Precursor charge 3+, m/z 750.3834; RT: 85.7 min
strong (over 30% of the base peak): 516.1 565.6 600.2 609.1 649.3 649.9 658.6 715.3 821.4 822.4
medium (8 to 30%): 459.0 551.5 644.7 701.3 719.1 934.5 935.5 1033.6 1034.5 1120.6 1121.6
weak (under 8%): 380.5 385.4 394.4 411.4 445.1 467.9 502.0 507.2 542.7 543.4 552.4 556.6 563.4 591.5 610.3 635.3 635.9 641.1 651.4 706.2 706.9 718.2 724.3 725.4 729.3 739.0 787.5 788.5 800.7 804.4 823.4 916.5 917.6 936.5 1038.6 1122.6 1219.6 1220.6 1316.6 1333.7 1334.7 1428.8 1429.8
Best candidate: (+229.16)-IGYSHENVSVIPNC(+57.02)QFR [0.99]
Calculated mass: 2248.1262 Da
Share of listed intensity explained: 64%
Cleavages seen: 10 of 16
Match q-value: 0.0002
Measured neutral mass: 2248.128 Da
Order taken from the database: I1-Y3, N13-R17
Assignments:
394.4 → b5 2+
411.4 → y6 2+
459.0 → b6 2+
467.9 → y7 2+
516.1 → b7 2+
563.4 → b3
565.6 → b8 2+
609.1 → b9 2+
649.3 → b10-H2O 2+
658.6 → b10 2+
715.3 → b11 2+
724.3 → y5
725.4 → y5 isotope
787.5 → b5
800.7 → y13 2+
821.4 → y6
822.4 → y6 isotope
934.5 → y7
1033.6 → y8
1120.6 → y9
1219.6 → y10
1333.7 → y11
1428.8 → b11

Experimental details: Sample species: Homo sapiens. Experimental condition: run type: fraction series; strain: Jurkat; material: cells; health: T-cell acute lymphoblastic leukemia cell line; time: 4 hours; tmt channels: vehicle (DMSO) x3, ALV1 1 µM, ALV2 1 µM; fraction: 9. The peptides come from proteins digested with trypsin. Instrument: Orbitrap Fusion Lumos (fragmentation by CID). Fragment masses are of low resolution, good to about 0.5 m/z.